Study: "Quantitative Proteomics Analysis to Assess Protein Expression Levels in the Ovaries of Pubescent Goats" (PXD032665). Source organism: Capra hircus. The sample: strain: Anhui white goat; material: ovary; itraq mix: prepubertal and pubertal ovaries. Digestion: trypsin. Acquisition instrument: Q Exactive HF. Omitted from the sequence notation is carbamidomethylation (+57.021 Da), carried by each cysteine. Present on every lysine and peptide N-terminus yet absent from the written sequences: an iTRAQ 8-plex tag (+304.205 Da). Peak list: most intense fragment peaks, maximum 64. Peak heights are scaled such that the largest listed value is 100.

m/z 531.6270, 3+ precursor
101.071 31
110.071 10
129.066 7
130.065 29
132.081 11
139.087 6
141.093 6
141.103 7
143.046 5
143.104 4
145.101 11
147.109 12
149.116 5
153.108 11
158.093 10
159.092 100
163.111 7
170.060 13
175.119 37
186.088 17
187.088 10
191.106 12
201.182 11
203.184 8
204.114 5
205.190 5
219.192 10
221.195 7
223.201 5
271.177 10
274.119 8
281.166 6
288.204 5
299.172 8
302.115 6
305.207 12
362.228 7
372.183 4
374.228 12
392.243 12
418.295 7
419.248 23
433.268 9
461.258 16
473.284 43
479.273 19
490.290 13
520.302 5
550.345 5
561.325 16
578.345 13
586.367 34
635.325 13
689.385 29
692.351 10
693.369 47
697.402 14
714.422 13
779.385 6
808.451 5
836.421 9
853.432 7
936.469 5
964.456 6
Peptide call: SSVDWQIGQLR
Confidence in the match: 0.99
Monoisotopic mass: 1591.8625 Da; Error: -2.1 ppm; Residues the ladder does not order: G8-Q9
What each peak is:
101.071 31 immonium Q
110.071 10 unknown
129.066 7 unknown
130.065 29 unknown
132.081 11 unknown
139.087 6 unknown
141.093 6 unknown
141.103 7 unknown
143.046 5 unknown
143.104 4 unknown
145.101 11 unknown
147.109 12 unknown
149.116 5 unknown
153.108 11 unknown
158.093 10 y1-NH3
159.092 100 immonium W
163.111 7 unknown
170.060 13 unknown
175.119 37 y1
186.088 17 int. GQ
187.088 10 unknown
191.106 12 unknown
201.182 11 unknown
203.184 8 unknown
204.114 5 unknown
205.190 5 unknown
219.192 10 unknown
221.195 7 unknown
223.201 5 unknown
271.177 10 y2-NH3
274.119 8 int. DW-CO
281.166 6 unknown
288.204 5 y2
299.172 8 int. QIG
302.115 6 int. DW
305.207 12 unknown
362.228 7 unknown
372.183 4 unknown
374.228 12 unknown
392.243 12 b1
418.295 7 unknown
419.248 23 unknown
433.268 9 unknown
461.258 16 b2-H2O
473.284 43 y4
479.273 19 b2
490.290 13 unknown
520.302 5 unknown
550.345 5 a3
561.325 16 unknown
578.345 13 b3
586.367 34 y5
635.325 13 unknown
689.385 29 unknown
692.351 10 unknown
693.369 47 b4
697.402 14 y6-NH3
714.422 13 y6
779.385 6 unknown
808.451 5 unknown
836.421 9 unknown
853.432 7 unknown
936.469 5 unknown
964.456 6 unknown